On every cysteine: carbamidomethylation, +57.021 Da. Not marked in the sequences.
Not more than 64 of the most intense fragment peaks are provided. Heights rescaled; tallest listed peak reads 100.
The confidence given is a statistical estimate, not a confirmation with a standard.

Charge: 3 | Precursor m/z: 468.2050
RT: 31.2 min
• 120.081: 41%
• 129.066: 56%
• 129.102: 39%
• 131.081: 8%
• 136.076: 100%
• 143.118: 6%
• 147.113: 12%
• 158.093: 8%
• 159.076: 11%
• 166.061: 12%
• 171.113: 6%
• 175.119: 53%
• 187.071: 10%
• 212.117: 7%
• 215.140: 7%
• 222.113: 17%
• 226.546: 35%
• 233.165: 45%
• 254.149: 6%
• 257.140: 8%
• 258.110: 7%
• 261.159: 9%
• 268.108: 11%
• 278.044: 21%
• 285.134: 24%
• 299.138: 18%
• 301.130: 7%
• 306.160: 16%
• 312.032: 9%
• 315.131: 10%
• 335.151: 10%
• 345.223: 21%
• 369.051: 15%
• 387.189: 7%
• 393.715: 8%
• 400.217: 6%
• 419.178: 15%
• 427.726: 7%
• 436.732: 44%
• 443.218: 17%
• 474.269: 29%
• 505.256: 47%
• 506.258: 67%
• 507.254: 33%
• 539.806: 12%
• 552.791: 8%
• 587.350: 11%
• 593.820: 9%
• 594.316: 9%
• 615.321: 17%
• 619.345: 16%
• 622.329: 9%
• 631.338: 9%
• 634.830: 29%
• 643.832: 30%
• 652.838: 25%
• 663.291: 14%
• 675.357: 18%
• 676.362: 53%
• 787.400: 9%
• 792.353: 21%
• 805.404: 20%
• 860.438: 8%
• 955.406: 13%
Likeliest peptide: FHYYEGYHMR - 99%
Elemental formula: C66H83N17O16S
Mass error: +0.5 ppm
Intensity explained: 25%
Backbone bonds with an ion: 6 of 9
Source protein: Purine nucleoside phosphorylase (Ferpe_0172, H9U9Y0)
Neutral mass: 1401.593 Da
Residues the ladder does not order: F1-H2, E5-Y7
Ions assigned:
120.08: imm(F)
136.08: imm(Y)
158.09: y1-NH3
175.12: y1
222.11: y3++
257.14: a2
285.13: b2
306.16: y2
443.22: y3
792.35: y6
955.41: y7

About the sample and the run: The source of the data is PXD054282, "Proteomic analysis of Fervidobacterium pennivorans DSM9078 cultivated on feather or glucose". The sample derives from Fervidobacterium pennivorans DSM 9078. Sample details: strain: DSM 9078; genome: CP003260. The digestion used trypsin. Measurements were performed with Orbitrap Exploris 480 as the instrument.